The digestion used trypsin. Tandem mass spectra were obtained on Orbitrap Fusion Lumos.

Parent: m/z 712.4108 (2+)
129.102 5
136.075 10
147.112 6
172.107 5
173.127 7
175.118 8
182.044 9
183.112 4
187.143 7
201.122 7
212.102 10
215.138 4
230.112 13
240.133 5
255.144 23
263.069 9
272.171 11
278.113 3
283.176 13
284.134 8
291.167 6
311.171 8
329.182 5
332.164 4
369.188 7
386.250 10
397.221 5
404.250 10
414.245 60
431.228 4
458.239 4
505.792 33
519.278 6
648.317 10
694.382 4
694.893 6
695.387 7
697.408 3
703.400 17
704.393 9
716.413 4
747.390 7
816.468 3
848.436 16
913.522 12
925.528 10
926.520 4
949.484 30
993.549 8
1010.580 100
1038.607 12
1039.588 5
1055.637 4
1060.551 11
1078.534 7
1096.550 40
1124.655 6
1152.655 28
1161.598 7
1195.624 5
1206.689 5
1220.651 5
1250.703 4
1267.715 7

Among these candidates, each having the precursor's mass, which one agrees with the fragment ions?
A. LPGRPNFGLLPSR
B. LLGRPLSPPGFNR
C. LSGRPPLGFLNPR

Option: C; peptide: LSGRPPLGFLNPR. Series b and y, matched ions: 1 for A, 1 for B and 12 for C.

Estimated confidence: high, 99%
Peak labels:
173.127 a2
175.118 y1
183.112 b2-H2O
201.122 b2
212.102 int(NP)
240.133 b3-H2O
255.144 y2-NH3
272.171 y2
369.188 y3-NH3
386.250 a4
397.221 b4-NH3
414.245 b4
505.792 y9(2+)
703.400 y6
816.468 y7
913.522 y8
925.528 b9
993.549 y9-NH3
1010.580 y9
1038.607 b10
1124.655 a11
1152.655 b11
1206.689 y11-NH3